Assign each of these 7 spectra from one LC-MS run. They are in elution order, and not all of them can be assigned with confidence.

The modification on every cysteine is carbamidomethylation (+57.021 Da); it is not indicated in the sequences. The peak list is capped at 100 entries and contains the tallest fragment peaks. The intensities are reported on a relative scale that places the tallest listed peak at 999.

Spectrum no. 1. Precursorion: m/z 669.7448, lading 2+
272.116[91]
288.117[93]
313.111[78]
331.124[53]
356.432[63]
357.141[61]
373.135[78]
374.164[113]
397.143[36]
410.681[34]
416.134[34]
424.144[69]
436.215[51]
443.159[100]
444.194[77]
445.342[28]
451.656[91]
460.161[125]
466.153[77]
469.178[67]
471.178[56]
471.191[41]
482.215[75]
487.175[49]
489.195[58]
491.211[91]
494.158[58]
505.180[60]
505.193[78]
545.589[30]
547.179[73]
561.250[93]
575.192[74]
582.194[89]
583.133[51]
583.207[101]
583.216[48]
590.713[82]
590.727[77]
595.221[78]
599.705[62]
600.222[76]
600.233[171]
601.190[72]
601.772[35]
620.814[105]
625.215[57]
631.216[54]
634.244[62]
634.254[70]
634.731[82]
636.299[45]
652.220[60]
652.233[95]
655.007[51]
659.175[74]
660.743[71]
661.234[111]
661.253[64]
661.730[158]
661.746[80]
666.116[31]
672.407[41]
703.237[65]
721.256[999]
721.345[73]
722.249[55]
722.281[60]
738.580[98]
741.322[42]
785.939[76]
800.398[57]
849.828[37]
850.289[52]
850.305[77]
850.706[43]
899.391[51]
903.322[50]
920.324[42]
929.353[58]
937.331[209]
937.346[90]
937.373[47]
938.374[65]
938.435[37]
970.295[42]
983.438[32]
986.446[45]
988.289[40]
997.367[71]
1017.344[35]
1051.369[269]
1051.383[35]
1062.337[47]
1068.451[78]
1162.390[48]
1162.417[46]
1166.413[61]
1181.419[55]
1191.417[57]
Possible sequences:
1. ASENSESEY[Phospho]SR | confident, 99%
PTMs: phosphorylation on Y9
Intensity explained: 34%
Bond coverage: 6 of 10
Protein match: Putative RNA polymerase II subunit B1 CTD phosphatase RPAP2 (RPAP2, Q8IXW5)
Fragment ions: {"b3": 288.117, "internal-SEN": 331.124, "y7-H2O 2+": 460.161, "b5-H2O": 471.178, "y3-H2O": 487.175, "b5": 489.195, "y3": 505.180, "y9-NH3 2+": 582.194, "y9 2+": 590.713, "b6-H2O": 600.222, "y10-H2O 2+": 625.215, "p-H2O 2+": 660.743, "p-NH3 2+": 661.234, "y5-H2O": 703.237, "y5": 721.256, "y6": 850.305, "y7": 937.331, "y8": 1051.369, "y9-H2O": 1162.417}

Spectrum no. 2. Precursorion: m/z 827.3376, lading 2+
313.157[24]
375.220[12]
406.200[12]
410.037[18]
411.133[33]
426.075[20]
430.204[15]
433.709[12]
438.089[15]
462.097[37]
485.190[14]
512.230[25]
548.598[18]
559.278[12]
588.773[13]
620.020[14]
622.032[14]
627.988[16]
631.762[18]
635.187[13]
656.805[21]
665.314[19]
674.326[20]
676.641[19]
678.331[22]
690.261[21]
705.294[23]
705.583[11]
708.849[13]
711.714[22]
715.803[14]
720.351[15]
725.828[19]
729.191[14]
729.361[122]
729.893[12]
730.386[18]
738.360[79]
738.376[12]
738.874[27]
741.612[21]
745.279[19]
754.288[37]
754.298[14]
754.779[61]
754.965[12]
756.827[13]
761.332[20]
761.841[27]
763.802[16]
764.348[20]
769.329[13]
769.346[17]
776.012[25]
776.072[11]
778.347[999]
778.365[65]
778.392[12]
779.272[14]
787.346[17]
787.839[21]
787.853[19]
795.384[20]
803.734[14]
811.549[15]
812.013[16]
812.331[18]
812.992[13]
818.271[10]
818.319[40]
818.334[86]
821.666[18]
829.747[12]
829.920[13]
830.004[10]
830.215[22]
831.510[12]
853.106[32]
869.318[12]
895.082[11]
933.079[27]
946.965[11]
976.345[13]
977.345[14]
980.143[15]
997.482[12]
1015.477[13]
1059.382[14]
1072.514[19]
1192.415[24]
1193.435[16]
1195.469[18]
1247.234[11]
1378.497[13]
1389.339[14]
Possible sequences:
1. S[Phospho]RSGS[Phospho]QGRTDSVEK | tentative, 40%
2. SRS[Phospho]GS[Phospho]QGRTDSVEK | doubtful, 25%
3. S[Phospho]RS[Phospho]GSQGRTDSVEK | doubtful, 15%
Fragment ions (best match): {"b3-H3PO4": 313.157, "y3": 375.220, "b3": 411.133, "internal-GRTD": 430.204, "y5-H2O": 559.278, "y6": 678.331, "b13-H3PO4 2+": 705.294, "b13-H2O 2+": 745.279, "b13 2+": 754.288, "p-H3PO4 2+": 778.347, "p-H2O 2+": 818.334, "b8": 976.345, "b8 13C": 977.345, "b9-H2O": 1059.382, "b10": 1192.415, "b12": 1378.497}

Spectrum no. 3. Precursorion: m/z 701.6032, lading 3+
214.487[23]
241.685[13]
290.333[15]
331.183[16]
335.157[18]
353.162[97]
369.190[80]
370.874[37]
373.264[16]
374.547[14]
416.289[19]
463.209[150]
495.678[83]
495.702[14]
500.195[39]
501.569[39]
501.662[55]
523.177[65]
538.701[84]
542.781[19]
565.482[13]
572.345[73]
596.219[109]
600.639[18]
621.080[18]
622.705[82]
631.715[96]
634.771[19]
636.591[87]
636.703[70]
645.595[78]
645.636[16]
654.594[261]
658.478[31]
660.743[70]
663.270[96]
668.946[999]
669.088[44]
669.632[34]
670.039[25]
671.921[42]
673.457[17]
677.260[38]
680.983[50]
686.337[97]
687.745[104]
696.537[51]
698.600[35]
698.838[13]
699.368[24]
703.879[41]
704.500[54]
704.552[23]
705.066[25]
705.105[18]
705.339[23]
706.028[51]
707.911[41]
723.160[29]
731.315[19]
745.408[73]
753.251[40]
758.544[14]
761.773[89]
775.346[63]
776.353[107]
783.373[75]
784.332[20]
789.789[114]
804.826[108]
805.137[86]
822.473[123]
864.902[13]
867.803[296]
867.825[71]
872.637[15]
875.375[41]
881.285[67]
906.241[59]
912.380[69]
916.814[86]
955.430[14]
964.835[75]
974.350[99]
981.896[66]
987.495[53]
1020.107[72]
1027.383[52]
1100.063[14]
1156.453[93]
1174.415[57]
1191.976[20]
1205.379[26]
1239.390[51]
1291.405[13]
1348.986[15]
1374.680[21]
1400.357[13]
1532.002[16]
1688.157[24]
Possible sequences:
1. RPDPDSDEDEDY[Phospho]ERER | fairly confident, 90%
PTMs: phosphorylation on Y12
Intensity explained: 35%
Bond coverage: 7 of 15
Protein match: Splicing factor 45 (RBM17, Q96I25)
Fragment ions: {"b3": 369.190, "y7 2+": 538.701, "y8 2+": 596.219, "y9 2+": 660.743, "p-H3PO4 3+": 668.946, "y11-NH3 2+": 753.251, "y11 2+": 761.773, "y13 2+": 867.803, "b8": 912.380, "y14-NH3 2+": 916.814, "b15 2+": 964.835, "b9": 1027.383, "b10": 1156.453, "y8-NH3": 1174.415}

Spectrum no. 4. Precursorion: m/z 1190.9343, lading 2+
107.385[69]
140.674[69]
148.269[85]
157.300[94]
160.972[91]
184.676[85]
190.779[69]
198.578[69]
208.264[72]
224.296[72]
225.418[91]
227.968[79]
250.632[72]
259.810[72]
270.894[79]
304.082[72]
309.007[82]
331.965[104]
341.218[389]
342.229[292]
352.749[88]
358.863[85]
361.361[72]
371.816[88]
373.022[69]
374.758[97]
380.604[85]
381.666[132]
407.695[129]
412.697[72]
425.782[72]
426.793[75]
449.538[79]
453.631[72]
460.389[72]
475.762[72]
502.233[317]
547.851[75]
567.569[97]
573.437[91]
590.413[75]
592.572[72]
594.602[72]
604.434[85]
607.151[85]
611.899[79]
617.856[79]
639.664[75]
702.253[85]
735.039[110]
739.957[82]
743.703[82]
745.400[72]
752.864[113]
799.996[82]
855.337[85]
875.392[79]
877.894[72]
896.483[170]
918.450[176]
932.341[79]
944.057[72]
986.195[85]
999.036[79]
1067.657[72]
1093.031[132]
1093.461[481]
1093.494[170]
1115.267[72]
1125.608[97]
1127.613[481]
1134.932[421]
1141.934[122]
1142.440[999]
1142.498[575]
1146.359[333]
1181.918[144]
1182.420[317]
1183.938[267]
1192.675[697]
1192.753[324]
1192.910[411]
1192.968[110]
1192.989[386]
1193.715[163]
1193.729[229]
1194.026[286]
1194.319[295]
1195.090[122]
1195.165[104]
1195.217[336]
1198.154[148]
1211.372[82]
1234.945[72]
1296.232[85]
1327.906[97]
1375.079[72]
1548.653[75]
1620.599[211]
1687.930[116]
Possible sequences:
1. NKEES[Phospho]S[Phospho]DDEDKESEEEPPK | tentative, 60%
Fragment ions: {"y3": 341.218, "p-H3PO4 2+": 1141.934, "p-H2O 2+": 1181.918, "p-NH3 2+": 1182.420, "b9": 1194.319, "b10-H3PO4": 1211.372}

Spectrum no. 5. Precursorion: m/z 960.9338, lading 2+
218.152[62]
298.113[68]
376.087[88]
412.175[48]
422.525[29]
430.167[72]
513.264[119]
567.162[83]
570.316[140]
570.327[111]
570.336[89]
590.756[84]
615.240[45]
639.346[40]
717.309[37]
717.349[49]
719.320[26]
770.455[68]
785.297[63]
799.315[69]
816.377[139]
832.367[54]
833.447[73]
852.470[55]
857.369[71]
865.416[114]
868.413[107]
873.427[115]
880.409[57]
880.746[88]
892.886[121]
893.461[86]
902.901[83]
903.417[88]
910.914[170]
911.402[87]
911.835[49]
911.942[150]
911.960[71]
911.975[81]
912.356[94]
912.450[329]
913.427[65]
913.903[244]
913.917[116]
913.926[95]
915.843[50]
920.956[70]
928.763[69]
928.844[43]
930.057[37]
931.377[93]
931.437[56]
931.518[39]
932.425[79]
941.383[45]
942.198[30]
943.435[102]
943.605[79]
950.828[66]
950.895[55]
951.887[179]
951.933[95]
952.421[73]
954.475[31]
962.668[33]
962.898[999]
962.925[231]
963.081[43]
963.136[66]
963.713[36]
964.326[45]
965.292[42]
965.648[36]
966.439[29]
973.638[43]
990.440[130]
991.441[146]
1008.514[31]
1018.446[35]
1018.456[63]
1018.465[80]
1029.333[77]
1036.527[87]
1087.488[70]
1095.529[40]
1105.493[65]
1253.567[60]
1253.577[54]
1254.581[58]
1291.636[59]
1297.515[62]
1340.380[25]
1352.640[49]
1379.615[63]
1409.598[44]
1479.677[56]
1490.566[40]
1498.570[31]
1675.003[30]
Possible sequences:
1. LPQSSSSESSPPS[Phospho]PQPTK | fairly confident, 85%
PTMs: phosphorylation on S13
Intensity explained: 19%
Bond coverage: 6 of 17
Protein match: Serine/arginine repetitive matrix protein 2 (SRRM2, Q9UQ35)
Fragment ions: {"b5": 513.264, "y5": 570.327, "y6-H3PO4": 639.346, "y6-H2O": 719.320, "b8": 816.377, "y8-H3PO4": 833.447, "b9": 903.417, "p-H3PO4 2+": 911.942, "y8-H2O": 913.427, "y8": 931.437, "p-H2O 2+": 951.933, "p-NH3 2+": 952.421, "b10": 990.440, "b10 13C": 991.441, "y9": 1018.465, "b11": 1087.488, "y10": 1105.493, "b13-H3PO4": 1253.567, "b13-H3PO4 13C": 1254.581}

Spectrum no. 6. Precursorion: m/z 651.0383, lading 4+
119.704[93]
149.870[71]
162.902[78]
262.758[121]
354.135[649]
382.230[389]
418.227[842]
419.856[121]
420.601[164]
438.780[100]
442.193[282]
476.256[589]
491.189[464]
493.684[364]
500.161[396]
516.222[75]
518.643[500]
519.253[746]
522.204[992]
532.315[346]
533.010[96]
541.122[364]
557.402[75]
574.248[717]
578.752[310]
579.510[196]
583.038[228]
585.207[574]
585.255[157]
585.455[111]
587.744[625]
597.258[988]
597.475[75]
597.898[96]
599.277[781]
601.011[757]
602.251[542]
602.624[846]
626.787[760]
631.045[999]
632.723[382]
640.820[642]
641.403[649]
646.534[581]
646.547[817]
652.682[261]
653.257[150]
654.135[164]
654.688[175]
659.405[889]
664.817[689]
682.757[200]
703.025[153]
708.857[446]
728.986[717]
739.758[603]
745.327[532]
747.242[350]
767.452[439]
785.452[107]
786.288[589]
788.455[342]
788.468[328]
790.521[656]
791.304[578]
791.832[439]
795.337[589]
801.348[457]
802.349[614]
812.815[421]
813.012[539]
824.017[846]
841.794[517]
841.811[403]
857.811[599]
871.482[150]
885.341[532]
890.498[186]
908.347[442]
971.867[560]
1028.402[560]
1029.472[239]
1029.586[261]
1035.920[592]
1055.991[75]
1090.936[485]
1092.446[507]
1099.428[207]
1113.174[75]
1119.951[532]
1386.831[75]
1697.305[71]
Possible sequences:
1. LSSEHY[Phospho]SSQSHGNSMTELKPSSK | fairly confident, 85%
PTMs: phosphorylation on Y6
Intensity explained: 21%
Bond coverage: 8 of 22
Protein match: AF4/FMR2 family member 4 (AFF4, Q9UHB7)
Fragment ions: {"y4": 418.227, "b10-NH3 2+": 585.207, "y21 4+": 601.011, "y6-H2O": 641.403, "p-H2O 4+": 646.534, "b11-H2O 2+": 653.257, "y6": 659.405, "y19 3+": 728.986, "y7": 788.455, "b14 2+": 791.304, "y8-H2O": 871.482, "b17 2+": 971.867, "b18 2+": 1028.402, "b19 2+": 1092.446, "b9": 1099.428}

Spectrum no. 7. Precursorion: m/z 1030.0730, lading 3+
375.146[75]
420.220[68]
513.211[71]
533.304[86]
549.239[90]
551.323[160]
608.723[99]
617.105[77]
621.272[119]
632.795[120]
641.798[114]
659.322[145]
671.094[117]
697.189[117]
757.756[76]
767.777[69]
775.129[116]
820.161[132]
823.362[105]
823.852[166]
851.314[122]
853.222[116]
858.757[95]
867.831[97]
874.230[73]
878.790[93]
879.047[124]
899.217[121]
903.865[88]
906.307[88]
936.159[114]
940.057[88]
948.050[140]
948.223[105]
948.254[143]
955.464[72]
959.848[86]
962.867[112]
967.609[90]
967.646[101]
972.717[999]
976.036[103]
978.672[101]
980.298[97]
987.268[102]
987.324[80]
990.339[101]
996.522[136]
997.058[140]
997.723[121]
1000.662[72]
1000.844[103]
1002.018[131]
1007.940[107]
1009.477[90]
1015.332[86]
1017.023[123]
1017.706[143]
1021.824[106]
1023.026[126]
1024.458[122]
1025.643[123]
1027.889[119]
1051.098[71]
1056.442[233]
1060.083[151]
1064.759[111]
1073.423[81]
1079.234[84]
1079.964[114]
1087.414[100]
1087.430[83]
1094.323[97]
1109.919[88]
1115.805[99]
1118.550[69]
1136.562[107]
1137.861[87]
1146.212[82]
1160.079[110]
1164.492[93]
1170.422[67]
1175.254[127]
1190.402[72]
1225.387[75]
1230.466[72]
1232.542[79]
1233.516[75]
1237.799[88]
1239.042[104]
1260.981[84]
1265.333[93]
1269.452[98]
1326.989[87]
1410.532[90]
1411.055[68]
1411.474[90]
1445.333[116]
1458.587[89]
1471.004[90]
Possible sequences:
1. TAPPALPTGY[Phospho]DSEEEEESRPMSY[Phospho]DEK | tentative, 45%
Fragment ions: {"b5-H2O": 420.220, "b6-H2O": 533.304, "b6": 551.323, "y15 2+": 962.867, "y24 3+": 972.717, "y8-H2O": 1087.430, "b11": 1164.492, "y18 2+": 1170.422, "b12-H2O": 1233.516, "y20 2+": 1269.452, "y24 2+": 1458.587}

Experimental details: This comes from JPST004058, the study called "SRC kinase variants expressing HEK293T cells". This one is from Homo sapiens. Sample details: strain: HEK293T; material: cell lysate; extract: TiO2 phosphopeptide enrichment. Peptides were generated by digestion with trypsin.